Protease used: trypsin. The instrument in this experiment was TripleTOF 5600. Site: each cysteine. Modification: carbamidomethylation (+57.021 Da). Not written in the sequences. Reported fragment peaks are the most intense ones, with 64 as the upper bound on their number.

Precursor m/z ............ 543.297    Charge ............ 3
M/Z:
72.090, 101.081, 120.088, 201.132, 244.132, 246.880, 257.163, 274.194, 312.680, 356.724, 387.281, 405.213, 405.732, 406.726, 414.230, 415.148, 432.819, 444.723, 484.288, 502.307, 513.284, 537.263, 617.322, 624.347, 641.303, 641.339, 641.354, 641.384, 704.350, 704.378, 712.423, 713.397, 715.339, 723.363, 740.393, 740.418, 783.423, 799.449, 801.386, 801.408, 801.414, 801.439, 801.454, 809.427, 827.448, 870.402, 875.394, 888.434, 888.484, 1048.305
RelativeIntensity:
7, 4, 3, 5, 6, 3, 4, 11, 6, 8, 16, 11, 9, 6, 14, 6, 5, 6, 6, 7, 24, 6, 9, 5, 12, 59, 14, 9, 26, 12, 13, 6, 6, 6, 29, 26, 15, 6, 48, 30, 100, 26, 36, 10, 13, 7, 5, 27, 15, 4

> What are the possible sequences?
QRVEQVSPSDDIVR
Certainty: 0.99

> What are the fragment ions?
274.194 [y2+]; 387.281 [y3+]; 502.307 [y4+]; 617.322 [y5+]; 704.350 [y6+]; 801.408 [y7+]; 888.434 [y8+]; 444.723 [y8++]; 513.284 [b4+]; 641.339 [b5+]; 740.393 [b6+]; 827.448 [b7+]; 414.230 [b7++]; 484.288 [y4-H2O+]; 783.423 [y7-H2O+]; 870.402 [y8-H2O+]; 723.363 [b6-NH3+]; 809.427 [b7-H2O+]; 405.213 [b7-H2O++]; 257.163 [a2+]; 712.423 [a6+]; 799.449 [a7+]; 537.263 [precursor-H2O+++]; 415.148 [PSDD internal]